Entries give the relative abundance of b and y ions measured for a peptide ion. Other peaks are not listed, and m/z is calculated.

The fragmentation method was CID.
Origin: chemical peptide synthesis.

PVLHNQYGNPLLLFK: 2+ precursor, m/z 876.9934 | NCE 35
<294.18, 141> <y2>
<310.21, 38> <b3>
<407.27, 256> <y3>
<447.27, 128> <b4>
<455.23, 26> <b8^2>
<512.25, 77> <b9^2>
<520.35, 179> <y4>
<532.81, 64> <y9^2>
<560.78, 179> <b10^2>
<561.31, 295> <b5>
<617.32, 346> <b11^2>
<633.43, 51> <y5>
<653.86, 26> <y11^2>
<673.86, 333> <b12^2>
<689.37, 231> <b6>
<722.39, 769> <y12^2>
<730.49, 756> <y6>
<778.93, 1000> <y13^2>
<803.94, 128> <b14^2>
<828.47, 128> <y14^2>
<844.53, 397> <y7>
<852.44, 346> <b7>
<901.55, 526> <y8>
<909.46, 64> <b8>
<1023.50, 397> <b9>
<1064.61, 692> <y9>
<1120.55, 51> <b10>
<1192.67, 321> <y10>
<1233.64, 218> <b11>
<1306.72, 692> <y11>
<1346.72, 308> <b12>
<1443.77, 167> <y12>
<1459.81, 321> <b13>
<1556.86, 26> <y13>
<1606.87, 77> <b14>

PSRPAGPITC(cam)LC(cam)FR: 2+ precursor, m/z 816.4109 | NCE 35
<322.19, 38> <y2>
<341.19, 226> <b3>
<438.25, 38> <b4>
<482.22, 38> <y3>
<509.28, 38> <b5>
<519.26, 19> <b10^2>
<533.76, 38> <y8^2>
<562.27, 38> <y9^2>
<566.30, 57> <b6>
<575.81, 38> <b11^2>
<595.30, 76> <y4>
<597.79, 57> <y10^2>
<646.32, 113> <y11^2>
<655.82, 57> <b12^2>
<663.36, 76> <b7>
<724.37, 132> <y12^2>
<729.36, 94> <b13^2>
<755.33, 94> <y5>
<767.88, 113> <y13^2>
<776.44, 208> <b8>
<856.38, 94> <y6>
<1037.52, 19> <b10>
<1066.52, 132> <y8>
<1123.54, 208> <y9>
<1150.60, 113> <b11>
<1194.58, 38> <y10>
<1291.63, 1000> <y11>
<1310.63, 38> <b12>
<1457.70, 94> <b13>

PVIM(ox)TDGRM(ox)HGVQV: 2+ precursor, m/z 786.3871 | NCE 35
<457.25, 36> <b4>
<539.29, 107> <y5>
<585.77, 71> <b10^2>
<614.28, 179> <b11^2>
<631.78, 393> <y11^2>
<663.82, 679> <b12^2>
<673.32, 286> <b6>
<686.33, 71> <y6>
<688.33, 250> <y12^2>
<727.85, 1000> <b13^2>
<737.86, 71> <y13^2>
<886.45, 36> <b8>
<899.45, 322> <y8>
<1014.48, 71> <y9>
<1033.48, 71> <b9>
<1115.53, 107> <y10>
<1170.54, 179> <b10>
<1262.56, 107> <y11>
<1326.63, 107> <b12>

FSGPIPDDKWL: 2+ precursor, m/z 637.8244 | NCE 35
<235.11, 20> <b2>
<292.13, 10> <b3>
<318.18, 50> <y2>
<387.20, 20> <y6^2>
<446.28, 30> <y3>
<479.24, 20> <b9^2>
<492.26, 50> <y8^2>
<502.27, 320> <b5>
<520.77, 120> <y9^2>
<561.30, 50> <y4>
<564.29, 70> <y10^2>
<572.28, 550> <b10^2>
<599.32, 40> <b6>
<676.33, 30> <y5>
<714.35, 30> <b7>
<773.38, 1000> <y6>
<829.37, 40> <b8>
<886.47, 20> <y7>
<957.47, 180> <b9>
<983.52, 40> <y8>
<1040.54, 90> <y9>
<1127.57, 20> <y10>
<1143.55, 100> <b10>

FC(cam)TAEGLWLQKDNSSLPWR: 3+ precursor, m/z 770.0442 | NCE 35
<308.11, 70> <b2>
<409.15, 20> <b3>
<458.25, 120> <y3>
<551.79, 70> <y9^2>
<571.34, 30> <y4>
<609.23, 30> <b5>
<615.81, 50> <y10^2>
<658.37, 60> <y5>
<672.36, 80> <y11^2>
<725.35, 40> <b12^2>
<745.40, 50> <y6>
<779.34, 10> <b7>
<782.37, 20> <b13^2>
<821.94, 30> <y13^2>
<825.88, 40> <b14^2>
<850.45, 230> <y14^2>
<859.44, 40> <y7>
<914.97, 160> <y15^2>
<925.94, 30> <b16^2>
<950.49, 230> <y16^2>
<965.42, 20> <b8>
<974.47, 50> <y8>
<1001.01, 1000> <y17^2>
<1078.50, 10> <b9>
<1081.03, 30> <y18^2>
<1206.56, 20> <b10>

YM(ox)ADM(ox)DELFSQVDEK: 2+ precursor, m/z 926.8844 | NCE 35
<276.16, 80> <y2>
<311.11, 90> <b2>
<382.14, 30> <b3>
<391.18, 230> <y3>
<490.25, 180> <y4>
<497.17, 70> <b4>
<618.31, 170> <y5>
<644.21, 50> <b5>
<705.34, 1000> <y6>
<736.32, 20> <y12^2>
<759.23, 150> <b6>
<845.35, 40> <y14^2>
<852.41, 560> <y7>
<888.28, 140> <b7>
<965.49, 340> <y8>
<1001.36, 220> <b8>
<1094.54, 250> <y9>
<1148.43, 310> <b9>
<1209.56, 180> <y10>
<1235.46, 40> <b10>
<1356.60, 180> <y11>
<1363.52, 90> <b11>
<1462.59, 230> <b12>
<1471.63, 170> <y12>
<1542.66, 550> <y13>
<1577.61, 190> <b13>
<1706.66, 70> <b14>

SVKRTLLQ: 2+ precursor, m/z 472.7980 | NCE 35
<147.08, 270> <y1>
<187.11, 140> <b2>
<260.16, 190> <y2>
<315.20, 20> <b3>
<343.22, 90> <b6^2>
<373.24, 40> <y3>
<379.75, 700> <y6^2>
<399.76, 330> <b7^2>
<429.28, 110> <y7^2>
<572.35, 60> <b5>
<630.39, 290> <y5>
<685.44, 340> <b6>
<758.49, 410> <y6>
<798.52, 1000> <b7>

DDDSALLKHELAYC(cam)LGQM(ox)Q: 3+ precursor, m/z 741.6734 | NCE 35
<294.11, 100> <y2>
<422.17, 10> <y3>
<479.19, 80> <y4>
<504.16, 30> <b5>
<562.76, 20> <b10^2>
<592.28, 60> <y5>
<617.24, 40> <b6>
<619.31, 60> <b11^2>
<654.83, 110> <b12^2>
<683.30, 20> <y11^2>
<730.33, 30> <b7>
<752.31, 110> <y6>
<803.89, 30> <y13^2>
<816.37, 170> <b14^2>
<860.43, 90> <y14^2>
<872.91, 500> <b15^2>
<895.95, 30> <y15^2>
<901.42, 150> <b16^2>
<915.37, 80> <y7>
<939.47, 40> <y16^2>
<965.45, 810> <b17^2>
<986.41, 30> <y8>
<996.98, 80> <y17^2>
<1038.97, 1000> <b18^2>

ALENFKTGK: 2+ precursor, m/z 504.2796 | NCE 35
<147.11, 20> <y1>
<185.13, 270> <b2>
<204.13, 70> <y2>
<305.18, 240> <y3>
<314.17, 60> <b3>
<347.70, 20> <y6^2>
<412.22, 670> <y7^2>
<428.21, 40> <b4>
<433.28, 140> <y4>
<468.76, 490> <y8^2>
<575.28, 130> <b5>
<580.35, 190> <y5>
<694.39, 620> <y6>
<703.38, 60> <b6>
<804.43, 80> <b7>
<823.43, 1000> <y7>
<861.45, 60> <b8>